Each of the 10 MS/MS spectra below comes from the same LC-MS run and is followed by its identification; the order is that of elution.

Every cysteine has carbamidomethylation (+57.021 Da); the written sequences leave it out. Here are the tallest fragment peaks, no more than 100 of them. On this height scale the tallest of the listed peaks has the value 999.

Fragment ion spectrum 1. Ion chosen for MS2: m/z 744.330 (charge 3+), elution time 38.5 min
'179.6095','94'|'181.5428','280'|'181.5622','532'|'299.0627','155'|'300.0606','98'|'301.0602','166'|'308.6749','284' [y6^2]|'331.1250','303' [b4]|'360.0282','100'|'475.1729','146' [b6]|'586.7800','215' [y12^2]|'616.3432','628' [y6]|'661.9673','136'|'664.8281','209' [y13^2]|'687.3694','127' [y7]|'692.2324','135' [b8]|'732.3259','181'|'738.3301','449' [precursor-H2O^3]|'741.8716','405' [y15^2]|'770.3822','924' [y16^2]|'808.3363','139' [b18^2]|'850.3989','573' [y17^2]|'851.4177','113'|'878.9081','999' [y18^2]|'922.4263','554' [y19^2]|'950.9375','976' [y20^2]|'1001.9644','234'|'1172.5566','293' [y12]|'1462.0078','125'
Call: GGDTGSGCGPGRPEGDSAPAATTR
P(correct): 90%
Modifications: only the fixed ones
Calculated mass: 2229.9669 Da
Intensity explained: 77%
Protein's organism: Mus musculus
Measured neutral mass: 2229.968 Da

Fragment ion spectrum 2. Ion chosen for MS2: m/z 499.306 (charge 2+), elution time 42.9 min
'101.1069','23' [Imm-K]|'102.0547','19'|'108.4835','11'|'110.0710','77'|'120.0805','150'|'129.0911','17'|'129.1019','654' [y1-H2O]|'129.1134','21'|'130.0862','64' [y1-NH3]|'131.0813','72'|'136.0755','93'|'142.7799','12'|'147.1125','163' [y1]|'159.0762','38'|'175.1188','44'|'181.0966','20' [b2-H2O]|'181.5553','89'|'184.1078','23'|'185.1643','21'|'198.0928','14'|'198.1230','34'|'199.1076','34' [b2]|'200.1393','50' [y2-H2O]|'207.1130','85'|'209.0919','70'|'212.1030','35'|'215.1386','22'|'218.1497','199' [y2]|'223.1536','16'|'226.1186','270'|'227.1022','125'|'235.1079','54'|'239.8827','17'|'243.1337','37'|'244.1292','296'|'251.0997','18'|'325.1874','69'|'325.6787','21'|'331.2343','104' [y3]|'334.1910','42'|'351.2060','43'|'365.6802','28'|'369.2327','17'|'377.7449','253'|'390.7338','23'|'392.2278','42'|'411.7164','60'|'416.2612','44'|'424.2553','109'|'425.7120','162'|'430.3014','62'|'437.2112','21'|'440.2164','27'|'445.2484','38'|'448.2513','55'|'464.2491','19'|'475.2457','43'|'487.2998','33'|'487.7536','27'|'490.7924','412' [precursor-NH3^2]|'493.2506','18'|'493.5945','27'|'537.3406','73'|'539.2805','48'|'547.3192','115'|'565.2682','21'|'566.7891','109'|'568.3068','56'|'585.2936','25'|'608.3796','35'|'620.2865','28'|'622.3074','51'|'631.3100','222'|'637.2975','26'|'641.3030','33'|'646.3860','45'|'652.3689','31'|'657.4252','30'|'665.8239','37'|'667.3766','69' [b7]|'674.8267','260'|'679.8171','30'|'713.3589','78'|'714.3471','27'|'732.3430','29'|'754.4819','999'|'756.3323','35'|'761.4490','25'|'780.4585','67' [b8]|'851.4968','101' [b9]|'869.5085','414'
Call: TPQGIGLLAK
P(correct): 90%
Modifications: none
Calculated mass: 996.5968 Da
Intensity explained: 25%
Protein's organism: Mus musculus
Measured neutral mass: 996.597 Da

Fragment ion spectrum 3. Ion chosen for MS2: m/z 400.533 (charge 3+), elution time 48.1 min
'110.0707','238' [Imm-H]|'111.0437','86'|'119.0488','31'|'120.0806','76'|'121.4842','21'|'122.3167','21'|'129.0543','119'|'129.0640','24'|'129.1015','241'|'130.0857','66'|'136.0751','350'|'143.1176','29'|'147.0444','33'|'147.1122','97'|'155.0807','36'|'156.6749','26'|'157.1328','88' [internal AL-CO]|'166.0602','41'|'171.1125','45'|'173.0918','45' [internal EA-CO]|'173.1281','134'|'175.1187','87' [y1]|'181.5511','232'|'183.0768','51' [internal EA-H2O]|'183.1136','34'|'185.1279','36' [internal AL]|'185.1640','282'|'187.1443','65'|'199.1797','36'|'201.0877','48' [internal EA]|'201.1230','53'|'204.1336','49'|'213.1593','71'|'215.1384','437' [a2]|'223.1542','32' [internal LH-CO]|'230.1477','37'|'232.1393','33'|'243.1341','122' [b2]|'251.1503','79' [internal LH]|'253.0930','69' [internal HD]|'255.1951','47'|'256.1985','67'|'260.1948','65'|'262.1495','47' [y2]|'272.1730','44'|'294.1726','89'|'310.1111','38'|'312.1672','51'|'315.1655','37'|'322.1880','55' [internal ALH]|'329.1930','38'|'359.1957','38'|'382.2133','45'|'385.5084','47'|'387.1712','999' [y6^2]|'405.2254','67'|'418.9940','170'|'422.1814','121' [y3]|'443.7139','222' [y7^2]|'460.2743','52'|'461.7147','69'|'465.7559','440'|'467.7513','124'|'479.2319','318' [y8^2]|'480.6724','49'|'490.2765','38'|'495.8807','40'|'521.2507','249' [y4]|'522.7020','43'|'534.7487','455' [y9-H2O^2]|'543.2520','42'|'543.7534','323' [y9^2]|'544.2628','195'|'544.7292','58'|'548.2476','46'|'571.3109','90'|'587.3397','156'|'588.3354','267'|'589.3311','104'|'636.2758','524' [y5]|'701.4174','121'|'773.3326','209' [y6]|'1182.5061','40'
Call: LEALHDVCSR
P(correct): 99%
Modifications: only the fixed ones
Calculated mass: 1198.5765 Da
Intensity explained: 48%
Measured neutral mass: 1198.577 Da

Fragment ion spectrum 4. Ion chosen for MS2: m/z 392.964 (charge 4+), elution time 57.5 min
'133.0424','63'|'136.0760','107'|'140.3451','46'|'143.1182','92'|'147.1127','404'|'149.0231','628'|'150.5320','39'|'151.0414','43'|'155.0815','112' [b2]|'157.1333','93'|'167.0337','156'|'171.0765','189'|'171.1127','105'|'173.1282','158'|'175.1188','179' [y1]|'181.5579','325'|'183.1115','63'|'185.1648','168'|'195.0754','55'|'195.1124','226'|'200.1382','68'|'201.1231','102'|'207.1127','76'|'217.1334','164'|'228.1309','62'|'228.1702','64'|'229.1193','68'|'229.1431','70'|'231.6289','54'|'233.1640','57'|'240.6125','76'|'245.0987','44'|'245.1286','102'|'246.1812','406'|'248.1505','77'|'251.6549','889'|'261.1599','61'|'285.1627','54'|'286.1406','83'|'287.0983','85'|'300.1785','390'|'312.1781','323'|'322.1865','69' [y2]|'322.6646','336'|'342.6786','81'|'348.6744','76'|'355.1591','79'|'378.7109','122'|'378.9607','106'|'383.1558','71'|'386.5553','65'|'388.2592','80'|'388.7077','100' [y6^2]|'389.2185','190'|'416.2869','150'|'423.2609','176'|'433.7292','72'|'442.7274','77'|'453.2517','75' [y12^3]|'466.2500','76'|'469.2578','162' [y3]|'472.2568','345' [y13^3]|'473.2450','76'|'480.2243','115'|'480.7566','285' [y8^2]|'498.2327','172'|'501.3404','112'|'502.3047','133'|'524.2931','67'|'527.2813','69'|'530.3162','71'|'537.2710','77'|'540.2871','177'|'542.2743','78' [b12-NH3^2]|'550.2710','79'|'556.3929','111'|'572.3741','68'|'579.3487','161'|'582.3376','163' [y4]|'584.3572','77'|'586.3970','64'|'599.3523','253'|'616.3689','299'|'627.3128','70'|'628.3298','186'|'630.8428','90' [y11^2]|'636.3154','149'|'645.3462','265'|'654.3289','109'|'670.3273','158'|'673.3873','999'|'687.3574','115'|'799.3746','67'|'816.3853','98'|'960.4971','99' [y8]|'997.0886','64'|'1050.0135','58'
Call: GPGPTAKPSGHLFFR
P(correct): 90%
Modifications: none
Calculated mass: 1567.8259 Da
Intensity explained: 12%
Protein's organism: Mus musculus
Measured neutral mass: 1567.827 Da

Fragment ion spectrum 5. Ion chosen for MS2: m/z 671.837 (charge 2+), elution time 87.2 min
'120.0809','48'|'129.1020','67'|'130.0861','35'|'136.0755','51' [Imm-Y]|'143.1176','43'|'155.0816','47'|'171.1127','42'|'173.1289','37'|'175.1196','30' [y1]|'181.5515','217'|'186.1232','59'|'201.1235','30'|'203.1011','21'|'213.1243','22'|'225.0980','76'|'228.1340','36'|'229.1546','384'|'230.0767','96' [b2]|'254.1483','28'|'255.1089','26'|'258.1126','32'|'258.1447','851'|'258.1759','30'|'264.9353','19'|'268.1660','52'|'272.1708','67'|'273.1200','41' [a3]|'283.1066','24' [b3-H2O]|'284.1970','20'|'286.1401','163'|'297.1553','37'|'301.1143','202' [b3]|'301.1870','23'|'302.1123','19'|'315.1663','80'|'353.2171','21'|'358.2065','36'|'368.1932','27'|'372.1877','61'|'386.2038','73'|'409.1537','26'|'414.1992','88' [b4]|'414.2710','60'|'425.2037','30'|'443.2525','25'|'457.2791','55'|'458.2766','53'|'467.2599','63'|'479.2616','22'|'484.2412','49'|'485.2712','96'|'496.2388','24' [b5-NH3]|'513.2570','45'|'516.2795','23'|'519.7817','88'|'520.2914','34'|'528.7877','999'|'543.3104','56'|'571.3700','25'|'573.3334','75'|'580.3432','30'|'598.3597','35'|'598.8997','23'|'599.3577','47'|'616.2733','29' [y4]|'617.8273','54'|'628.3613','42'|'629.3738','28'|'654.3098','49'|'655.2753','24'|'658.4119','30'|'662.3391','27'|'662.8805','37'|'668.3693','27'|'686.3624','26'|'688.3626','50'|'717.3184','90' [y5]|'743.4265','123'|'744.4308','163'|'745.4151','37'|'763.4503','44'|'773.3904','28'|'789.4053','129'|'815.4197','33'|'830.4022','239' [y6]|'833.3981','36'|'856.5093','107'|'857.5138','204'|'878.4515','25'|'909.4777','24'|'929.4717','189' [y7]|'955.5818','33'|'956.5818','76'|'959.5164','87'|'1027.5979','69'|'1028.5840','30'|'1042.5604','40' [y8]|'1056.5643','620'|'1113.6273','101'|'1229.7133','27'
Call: DNALVITYYDR
P(correct): 90%
Modifications: none
Calculated mass: 1341.6565 Da
Intensity explained: 14%
Protein's organism: Mus musculus
Measured neutral mass: 1341.659 Da
Apparently also in the isolation window: LGGSAVISLEGKPL (2+), giving b2 171.1127, b3 228.1340, y2 229.1546, b4 315.1663, b5 386.2038, y4 414.2710, b6 485.2712, y5 543.3104, b7 598.3597, y7 743.4265, y8 856.5093, y9 955.5818

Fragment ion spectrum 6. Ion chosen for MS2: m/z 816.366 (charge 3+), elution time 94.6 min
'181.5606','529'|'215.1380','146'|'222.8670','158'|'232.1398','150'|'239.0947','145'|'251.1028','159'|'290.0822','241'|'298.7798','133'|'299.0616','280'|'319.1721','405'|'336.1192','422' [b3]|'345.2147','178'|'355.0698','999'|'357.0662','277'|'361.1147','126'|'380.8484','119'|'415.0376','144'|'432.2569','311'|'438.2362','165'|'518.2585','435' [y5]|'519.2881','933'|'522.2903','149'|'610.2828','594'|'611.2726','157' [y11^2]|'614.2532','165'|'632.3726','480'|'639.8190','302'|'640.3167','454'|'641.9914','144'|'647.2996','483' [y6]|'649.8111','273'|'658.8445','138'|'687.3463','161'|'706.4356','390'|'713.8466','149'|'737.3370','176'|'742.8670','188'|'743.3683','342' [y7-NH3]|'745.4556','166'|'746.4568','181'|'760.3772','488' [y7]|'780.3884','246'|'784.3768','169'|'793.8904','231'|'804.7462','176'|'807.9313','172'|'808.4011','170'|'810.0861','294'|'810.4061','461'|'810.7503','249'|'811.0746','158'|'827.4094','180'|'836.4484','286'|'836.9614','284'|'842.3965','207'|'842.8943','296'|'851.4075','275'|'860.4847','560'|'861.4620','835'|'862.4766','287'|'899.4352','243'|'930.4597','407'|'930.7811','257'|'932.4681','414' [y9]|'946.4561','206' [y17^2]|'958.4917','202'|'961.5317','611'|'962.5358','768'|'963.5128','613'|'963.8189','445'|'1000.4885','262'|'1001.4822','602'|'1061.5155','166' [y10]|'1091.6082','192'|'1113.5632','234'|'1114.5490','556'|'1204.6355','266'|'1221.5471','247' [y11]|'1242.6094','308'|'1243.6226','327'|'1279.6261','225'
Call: GYDYGPQFQGICEATLEGEQGK
P(correct): 90%
Modifications: only the fixed ones
Calculated mass: 2446.0747 Da
Intensity explained: 13%
Protein's organism: Mus musculus
Measured neutral mass: 2446.076 Da

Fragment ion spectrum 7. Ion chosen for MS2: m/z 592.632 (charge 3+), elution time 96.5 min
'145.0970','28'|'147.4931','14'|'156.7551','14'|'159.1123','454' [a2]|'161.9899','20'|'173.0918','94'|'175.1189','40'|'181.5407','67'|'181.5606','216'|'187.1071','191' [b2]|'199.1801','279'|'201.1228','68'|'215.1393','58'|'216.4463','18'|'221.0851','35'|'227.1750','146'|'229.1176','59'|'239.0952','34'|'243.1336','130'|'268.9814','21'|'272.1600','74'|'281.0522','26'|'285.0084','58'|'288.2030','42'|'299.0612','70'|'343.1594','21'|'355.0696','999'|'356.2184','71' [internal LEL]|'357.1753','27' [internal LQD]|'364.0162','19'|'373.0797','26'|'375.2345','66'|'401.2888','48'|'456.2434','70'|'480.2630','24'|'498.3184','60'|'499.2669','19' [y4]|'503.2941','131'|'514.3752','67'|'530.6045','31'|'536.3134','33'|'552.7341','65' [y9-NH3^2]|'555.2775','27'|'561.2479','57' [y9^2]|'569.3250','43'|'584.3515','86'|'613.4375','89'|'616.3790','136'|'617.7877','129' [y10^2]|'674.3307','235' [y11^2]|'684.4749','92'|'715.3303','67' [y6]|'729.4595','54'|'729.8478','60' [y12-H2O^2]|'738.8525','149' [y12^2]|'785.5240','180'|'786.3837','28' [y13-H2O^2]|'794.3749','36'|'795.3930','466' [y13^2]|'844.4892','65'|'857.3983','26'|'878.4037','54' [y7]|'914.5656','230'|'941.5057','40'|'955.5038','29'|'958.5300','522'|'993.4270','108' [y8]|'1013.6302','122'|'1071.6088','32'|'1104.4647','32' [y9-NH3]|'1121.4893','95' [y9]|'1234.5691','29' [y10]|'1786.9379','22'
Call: SVLELLQDYSETHNK
P(correct): 99%
Modifications: none
Calculated mass: 1774.8737 Da
Intensity explained: 32%
Protein's organism: Mus musculus
Measured neutral mass: 1774.874 Da
Apparently also in the isolation window: IINDLLQSLR (2+), giving y1 175.1189, b2 227.1750, y2 288.2030, y3 375.2345, b4 456.2434, y4 503.2941, b5 569.3250, y5 616.3790, y6 729.4595, y7 844.4892, y8 958.5300, y9 1071.6088

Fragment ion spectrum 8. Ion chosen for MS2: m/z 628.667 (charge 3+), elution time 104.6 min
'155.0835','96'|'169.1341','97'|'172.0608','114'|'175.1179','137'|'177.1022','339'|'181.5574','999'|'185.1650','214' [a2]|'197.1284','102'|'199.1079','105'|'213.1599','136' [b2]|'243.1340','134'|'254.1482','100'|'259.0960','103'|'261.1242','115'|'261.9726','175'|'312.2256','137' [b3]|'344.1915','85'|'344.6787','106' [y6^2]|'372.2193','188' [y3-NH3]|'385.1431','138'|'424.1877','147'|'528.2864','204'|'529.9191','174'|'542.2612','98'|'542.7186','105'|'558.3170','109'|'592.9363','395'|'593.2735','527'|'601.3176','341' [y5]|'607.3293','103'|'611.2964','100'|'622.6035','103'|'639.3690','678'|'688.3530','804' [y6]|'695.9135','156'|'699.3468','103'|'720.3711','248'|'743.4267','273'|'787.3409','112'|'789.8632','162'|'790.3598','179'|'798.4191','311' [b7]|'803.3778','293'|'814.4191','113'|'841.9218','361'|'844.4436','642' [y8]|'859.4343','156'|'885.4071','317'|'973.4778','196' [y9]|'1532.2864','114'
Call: LVVLDEELEGVSPDELK
P(correct): 90%
Modifications: none
Calculated mass: 1882.9775 Da
Intensity explained: 27%
Protein's organism: Mus musculus
Measured neutral mass: 1882.979 Da

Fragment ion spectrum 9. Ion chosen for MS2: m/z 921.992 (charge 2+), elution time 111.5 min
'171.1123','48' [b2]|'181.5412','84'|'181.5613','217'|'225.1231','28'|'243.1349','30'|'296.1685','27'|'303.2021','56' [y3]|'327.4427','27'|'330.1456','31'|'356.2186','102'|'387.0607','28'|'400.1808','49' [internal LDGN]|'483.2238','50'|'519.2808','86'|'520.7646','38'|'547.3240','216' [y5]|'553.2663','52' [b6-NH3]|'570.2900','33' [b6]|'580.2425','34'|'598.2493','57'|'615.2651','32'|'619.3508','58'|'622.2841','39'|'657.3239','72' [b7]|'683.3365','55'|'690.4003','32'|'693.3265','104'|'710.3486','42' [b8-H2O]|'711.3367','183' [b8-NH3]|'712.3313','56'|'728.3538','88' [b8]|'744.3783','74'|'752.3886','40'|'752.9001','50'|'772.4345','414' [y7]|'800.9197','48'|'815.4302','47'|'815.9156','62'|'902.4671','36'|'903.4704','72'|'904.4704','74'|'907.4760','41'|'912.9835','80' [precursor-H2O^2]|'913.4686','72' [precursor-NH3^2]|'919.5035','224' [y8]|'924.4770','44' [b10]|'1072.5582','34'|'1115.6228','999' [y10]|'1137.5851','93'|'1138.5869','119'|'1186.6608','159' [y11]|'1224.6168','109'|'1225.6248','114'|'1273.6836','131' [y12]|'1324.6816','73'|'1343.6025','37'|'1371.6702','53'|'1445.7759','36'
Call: GILDGNSAPVFPQPFGVK
P(correct): 90%
Modifications: none
Calculated mass: 1841.9676 Da
Intensity explained: 55%
Protein's organism: Mus musculus
Measured neutral mass: 1841.969 Da

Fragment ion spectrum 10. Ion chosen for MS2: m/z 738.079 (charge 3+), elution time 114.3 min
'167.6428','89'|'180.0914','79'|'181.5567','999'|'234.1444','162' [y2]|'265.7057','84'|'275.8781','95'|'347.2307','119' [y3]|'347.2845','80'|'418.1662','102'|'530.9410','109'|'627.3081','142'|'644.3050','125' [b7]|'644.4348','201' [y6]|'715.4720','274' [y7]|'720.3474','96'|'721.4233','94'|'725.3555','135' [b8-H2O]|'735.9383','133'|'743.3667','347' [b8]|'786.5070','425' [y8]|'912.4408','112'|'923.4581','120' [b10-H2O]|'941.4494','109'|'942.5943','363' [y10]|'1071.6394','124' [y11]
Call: AASQGTQVPTVTEGVAAALLLSK
P(correct): 90%
Modifications: none
Calculated mass: 2211.2111 Da
Intensity explained: 51%
Protein's organism: Mus musculus
Measured neutral mass: 2211.215 Da

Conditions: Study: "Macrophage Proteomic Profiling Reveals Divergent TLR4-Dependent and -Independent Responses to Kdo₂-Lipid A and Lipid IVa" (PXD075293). Origin (species): Mus musculus. Immortalized mouse bone-marrow-derived macrophages were stimulated with hexa-acylated Kdo2-lipid A or tetra-acylated lipid IVa extracellularly, by transfection, or by Pam3CSK4 priming followed by transfection (non-canonical inflammasome stimulation), and profiled by label-free proteomics. These runs are a pilot comparing acyloxyacyl hydrolase (AOAH) knockout and wild-type macrophages under double stimulation with Kdo2-lipid A. Conditions of this sample: strain: immortalized bone-marrow-derived macrophages (iBMDM); material: cells; genotype: wild type; treatment: Pam3CSK4 priming then transfected Kdo2-lipid A (double stimulation); time: 6 h priming then 24 h transfection. Proteins were digested with trypsin. The measurements used LTQ Orbitrap Elite as the mass spectrometer and HCD for fragmentation.